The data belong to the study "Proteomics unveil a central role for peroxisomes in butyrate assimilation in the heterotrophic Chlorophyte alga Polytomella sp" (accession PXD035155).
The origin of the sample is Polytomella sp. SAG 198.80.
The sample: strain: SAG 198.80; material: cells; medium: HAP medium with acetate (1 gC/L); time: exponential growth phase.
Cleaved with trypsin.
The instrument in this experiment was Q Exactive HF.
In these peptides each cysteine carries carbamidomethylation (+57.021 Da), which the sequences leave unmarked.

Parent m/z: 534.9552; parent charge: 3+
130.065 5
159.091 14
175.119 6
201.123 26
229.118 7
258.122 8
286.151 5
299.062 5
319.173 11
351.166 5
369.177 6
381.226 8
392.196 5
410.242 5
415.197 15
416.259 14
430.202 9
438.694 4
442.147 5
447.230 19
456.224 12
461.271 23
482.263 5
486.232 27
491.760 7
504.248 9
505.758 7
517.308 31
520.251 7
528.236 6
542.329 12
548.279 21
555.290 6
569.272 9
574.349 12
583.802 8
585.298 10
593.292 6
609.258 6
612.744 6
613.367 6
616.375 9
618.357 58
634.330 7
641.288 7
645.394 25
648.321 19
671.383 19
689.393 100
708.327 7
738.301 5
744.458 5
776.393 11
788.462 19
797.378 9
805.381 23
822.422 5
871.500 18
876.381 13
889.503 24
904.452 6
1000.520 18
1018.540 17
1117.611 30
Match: DIWAVETVATTLQR (prob. 99%)
Theoretical neutral mass: 1601.8413 Da
Explained intensity: 52%
Source protein: Eukaryotic translation initiation factor 3 subunit L (PPAR00522_LOCUS1055, A0A7S0Y9T6)
Residues: 162-175
Precursor neutral mass: 1601.844 Da
Stretches of unproven order: D1-I2, L12-Q13
Annotation:
130.065 5 ?
159.091 14 W immonium
175.119 6 y1
201.123 26 a2
229.118 7 b2
258.122 8 internal WA
286.151 5 y2-NH3
299.062 5 ?
319.173 11 ?
351.166 5 ?
369.177 6 ?
381.226 8 ?
392.196 5 ?
410.242 5 ?
415.197 15 b3
416.259 14 y3
430.202 9 ?
438.694 4 ?
442.147 5 ?
447.230 19 ?
456.224 12 ?
461.271 23 ?
482.263 5 ?
486.232 27 b4
491.760 7 ?
504.248 9 ?
505.758 7 ?
517.308 31 y4
520.251 7 ?
528.236 6 ?
542.329 12 ?
548.279 21 ?
555.290 6 ?
569.272 9 ?
574.349 12 ?
583.802 8 ?
585.298 10 b5
593.292 6 ?
609.258 6 ?
612.744 6 ?
613.367 6 ?
616.375 9 ?
618.357 58 y5
634.330 7 ?
641.288 7 ?
645.394 25 ?
648.321 19 ?
671.383 19 y6-H2O
689.393 100 y6
708.327 7 ?
738.301 5 ?
744.458 5 ?
776.393 11 ?
788.462 19 y7
797.378 9 b7-H2O
805.381 23 ?
822.422 5 ?
871.500 18 y8-H2O
876.381 13 ?
889.503 24 y8
904.452 6 ?
1000.520 18 ?
1018.540 17 y9
1117.611 30 y10
Probably mixed in: FPFVPGHEVVGEVVAIGASVK (4+), giving b3 392.196, y5 461.271, y7 645.394, y8 744.458